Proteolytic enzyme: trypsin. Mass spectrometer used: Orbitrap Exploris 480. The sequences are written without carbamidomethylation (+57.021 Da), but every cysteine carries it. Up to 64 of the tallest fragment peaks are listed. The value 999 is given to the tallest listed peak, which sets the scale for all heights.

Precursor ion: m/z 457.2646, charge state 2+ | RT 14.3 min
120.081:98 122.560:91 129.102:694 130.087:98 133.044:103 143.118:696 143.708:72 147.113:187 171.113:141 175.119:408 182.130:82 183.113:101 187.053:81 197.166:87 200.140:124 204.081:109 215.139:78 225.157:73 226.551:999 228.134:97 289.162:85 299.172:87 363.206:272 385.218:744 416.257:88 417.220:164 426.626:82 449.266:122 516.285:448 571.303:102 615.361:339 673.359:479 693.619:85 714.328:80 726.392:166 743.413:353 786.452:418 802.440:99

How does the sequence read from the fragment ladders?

A precursor at m/z 457.2646 with charge 2+ means a neutral mass of 912.515 Da.

y series, reading in from the C-terminus, initial value water plus a proton (19.018):
y1 175.119: +156.101 = R
y2 289.162: +114.043 = N
y3 417.220: +128.058 = Q
y4 516.285: +99.065 = V
y5 615.361: +99.076 = V
y6 743.413: +128.052 = Q
Remainder from the last y ion to MH+: 170.11 = a gap, perhaps A + V, or G + L/I

b ions: N-terminus first, starting mass one proton (1.007):
b2 171.113: +170.106 = a gap, perhaps A + V, or G + L/I
b3 299.172: +128.059 = Q

What the steps support is <170.106>QVVQNR; they leave the rest open.

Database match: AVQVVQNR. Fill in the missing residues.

170.106: AV, 170.106 by calculation
Peptide mass: 912.514 Da (calculated).

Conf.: 99%
Fragment matches: a2 = 143.118, y4 = 516.285, y1 = 175.119, y6 = 743.413, y5 = 615.361, y6-NH3 = 726.392, y3 = 417.220, b2 = 171.113, b3 = 299.172, y2 = 289.162